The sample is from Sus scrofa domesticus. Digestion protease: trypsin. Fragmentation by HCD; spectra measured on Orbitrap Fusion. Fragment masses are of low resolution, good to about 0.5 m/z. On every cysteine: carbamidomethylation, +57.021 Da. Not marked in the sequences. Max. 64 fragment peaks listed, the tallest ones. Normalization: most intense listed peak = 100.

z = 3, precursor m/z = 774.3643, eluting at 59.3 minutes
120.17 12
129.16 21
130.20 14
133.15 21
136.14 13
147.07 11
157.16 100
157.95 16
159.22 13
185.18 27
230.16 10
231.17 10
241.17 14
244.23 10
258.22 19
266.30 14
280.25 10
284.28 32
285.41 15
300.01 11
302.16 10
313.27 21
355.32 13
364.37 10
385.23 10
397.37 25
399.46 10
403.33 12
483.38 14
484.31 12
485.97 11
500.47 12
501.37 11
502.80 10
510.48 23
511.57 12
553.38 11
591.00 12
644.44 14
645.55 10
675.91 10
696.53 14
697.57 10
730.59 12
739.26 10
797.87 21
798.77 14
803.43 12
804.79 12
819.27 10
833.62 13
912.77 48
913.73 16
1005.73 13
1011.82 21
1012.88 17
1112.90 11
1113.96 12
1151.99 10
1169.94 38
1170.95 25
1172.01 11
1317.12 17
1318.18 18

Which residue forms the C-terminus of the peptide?
K = lysine.

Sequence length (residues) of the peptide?
The peptide has 19 residues.

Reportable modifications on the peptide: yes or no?
The answer is no.

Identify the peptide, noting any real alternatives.
AIQEENCCFGTVDTWLLHK
How sure: firm, 99%
Alternative assignments: none

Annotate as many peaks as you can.
157.16 = a2, 912.77 = y7, 1169.94 = y10, 284.28 = y2, 185.18 = b2, 1170.95 = y10 13C, 397.37 = y3, 510.48 = y4, 313.27 = b3, 129.16 = y1-H2O, 1011.82 = y8, 1012.88 = y8 13C, 913.73 = y7 13C, 696.53 = y5, 266.30 = y2-H2O, 159.22 = W immonium, 120.17 = F immonium, 1112.90 = y9, 553.38 = b5-H2O, 147.07 = y1, 399.46 = y6(2+), 739.26 = y12(2+), 819.27 = y13(2+)